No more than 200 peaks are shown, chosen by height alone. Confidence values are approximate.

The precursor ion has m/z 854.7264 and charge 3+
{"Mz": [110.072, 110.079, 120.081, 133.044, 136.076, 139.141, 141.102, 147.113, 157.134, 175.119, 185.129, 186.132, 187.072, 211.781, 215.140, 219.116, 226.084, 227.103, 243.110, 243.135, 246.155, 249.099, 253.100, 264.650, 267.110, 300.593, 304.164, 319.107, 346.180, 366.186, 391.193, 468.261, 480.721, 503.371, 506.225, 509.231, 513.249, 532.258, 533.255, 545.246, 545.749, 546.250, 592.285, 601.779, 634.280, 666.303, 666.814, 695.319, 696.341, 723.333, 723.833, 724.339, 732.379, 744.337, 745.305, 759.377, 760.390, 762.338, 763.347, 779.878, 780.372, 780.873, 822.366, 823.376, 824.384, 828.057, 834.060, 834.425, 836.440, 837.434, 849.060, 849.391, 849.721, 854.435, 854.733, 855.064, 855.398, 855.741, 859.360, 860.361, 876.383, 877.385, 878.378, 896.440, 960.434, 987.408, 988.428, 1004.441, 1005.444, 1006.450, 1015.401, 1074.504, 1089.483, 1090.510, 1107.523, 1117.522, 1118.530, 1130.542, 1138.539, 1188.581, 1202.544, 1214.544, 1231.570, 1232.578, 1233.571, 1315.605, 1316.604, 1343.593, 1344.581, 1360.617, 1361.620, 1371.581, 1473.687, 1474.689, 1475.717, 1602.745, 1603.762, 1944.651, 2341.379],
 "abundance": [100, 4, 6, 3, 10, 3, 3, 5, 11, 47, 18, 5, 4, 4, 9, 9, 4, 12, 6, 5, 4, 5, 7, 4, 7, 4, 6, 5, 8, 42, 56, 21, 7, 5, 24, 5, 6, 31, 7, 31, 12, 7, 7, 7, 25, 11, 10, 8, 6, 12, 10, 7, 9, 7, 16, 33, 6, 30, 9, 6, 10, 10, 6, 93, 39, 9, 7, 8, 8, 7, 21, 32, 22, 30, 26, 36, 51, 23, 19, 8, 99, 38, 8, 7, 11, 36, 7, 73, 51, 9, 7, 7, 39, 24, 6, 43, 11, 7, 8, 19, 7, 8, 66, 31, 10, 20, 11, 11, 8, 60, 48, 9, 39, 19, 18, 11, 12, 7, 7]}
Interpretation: M[Oxidation]RLDYQHEIENLQNQQDSER (confident, 99%)
Modifications: oxidation on M1
Molecular formula: C104H164N34O40S
Theoretical neutral mass: 2561.1565 Da
Error: +0.3 ppm
From protein: CAP-Gly domain-containing linker protein 1 (CLIP1, P30622)
Taxon: Homo sapiens
Stretches of unproven order: M1-D4
Interpreted peaks: 110.072 [H immonium], 136.076 [Y immonium], 175.119 [y1], 215.140 [EI-CO internal], 243.110 [QN internal], 243.135 [EI internal], 249.099 [HE-H2O internal], 267.110 [HE internal], 304.164 [y2], 391.193 [y3], 480.721 [b7++], 506.225 [y4], 532.258 [b4], 545.246 [b8++], 545.749 [b8++ 13C], 546.250 [b8++ 13C2], 601.779 [b9++], 634.280 [y5], 666.303 [b10++], 695.319 [b5], 723.333 [b11++], 723.833 [b11++ 13C], 724.339 [b11++ 13C2], 744.337 [y6-H2O], 745.305 [y6-NH3], 759.377 [b6-CH4SO], 762.338 [y6], 763.347 [y6 13C], 779.878 [b12++], 823.376 [b6], 824.384 [b6 13C], 849.060 [precursor-NH3+++], 849.391 [precursor-NH3+++ 13C], 849.721 [precursor-NH3+++ 13C2], 854.733 [precursor+++], 855.064 [precursor+++ 13C], 855.398 [precursor+++ 13C2], 859.360 [y7-NH3], 860.361 [y7-NH3 13C], 876.383 [y7], 877.385 [y7 13C], 896.440 [b7-CH4SO], 960.434 [b7], 987.408 [y8-NH3], 1004.441 [y8], 1005.444 [y8 13C], 1006.450 [y8 13C2], 1089.483 [b8], 1117.522 [y9], 1118.530 [y9 13C], 1202.544 [b9], 1214.544 [y10-NH3], 1231.570 [y10], 1232.578 [y10 13C], 1233.571 [y10 13C2], 1343.593 [y11-NH3], 1360.617 [y11], 1361.620 [y11 13C], 1473.687 [y12], 1474.689 [y12 13C], 1602.745 [y13]

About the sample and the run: This sample is of Homo sapiens origin. Protease: trypsin. The technique used to fragment the peptides was HCD.